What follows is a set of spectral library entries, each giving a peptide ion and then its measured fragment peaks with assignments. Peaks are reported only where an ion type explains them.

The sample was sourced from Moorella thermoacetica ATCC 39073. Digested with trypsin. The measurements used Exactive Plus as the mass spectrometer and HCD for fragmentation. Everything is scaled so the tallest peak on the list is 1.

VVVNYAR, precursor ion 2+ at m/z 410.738
72.082 | 1.00 V immonium,
87.056 | 0.01 N immonium,
112.087 | 0.02 R-17 immonium,
136.076 | 0.10 Y immonium,
158.092 | 0.03 y1-17,
171.149 | 0.76 a2,
175.119 | 0.16 y1,
186.124 | 0.02 VN-28 internal,
199.144 | 0.27 b2,
214.118 | 0.06 VN internal,
229.133 | 0.03 y2-17,
235.108 | 0.01 YA internal,
246.156 | 0.03 y2,
377.182 | 0.02 VNY internal,
392.192 | 0.04 y3-17,
506.236 | 0.04 y4-17,
523.262 | 0.20 y4,
605.305 | 0.02 y5-17,
622.330 | 0.51 y5,
721.398 | 0.05 y6
How sure: 99%

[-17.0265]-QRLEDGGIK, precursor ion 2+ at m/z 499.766
84.045 | 0.09 a1,
84.081 | 0.50 K-17 immonium,
86.097 | 1.00 L/I immonium,
101.071 | 0.05 Q immonium,
102.055 | 0.06 E immonium,
112.087 | 0.05 R-17 immonium,
129.102 | 0.55 y1-18,
130.086 | 0.39 y1-17,
147.113 | 0.52 y1,
251.114 | 0.03 b2-17,
260.197 | 0.04 y2,
268.141 | 0.06 b2,
301.150 | 0.07 y6-17^2,
374.239 | 0.20 y4,
489.270 | 0.03 y5,
490.762 | 0.04 parent-18^2,
510.265 | 0.04 b4,
625.290 | 0.25 b5,
682.311 | 0.03 b6,
711.339 | 0.04 a7,
731.393 | 0.04 y7,
739.335 | 0.36 b7,
824.424 | 0.27 a8,
852.420 | 0.11 b8
How sure: 99%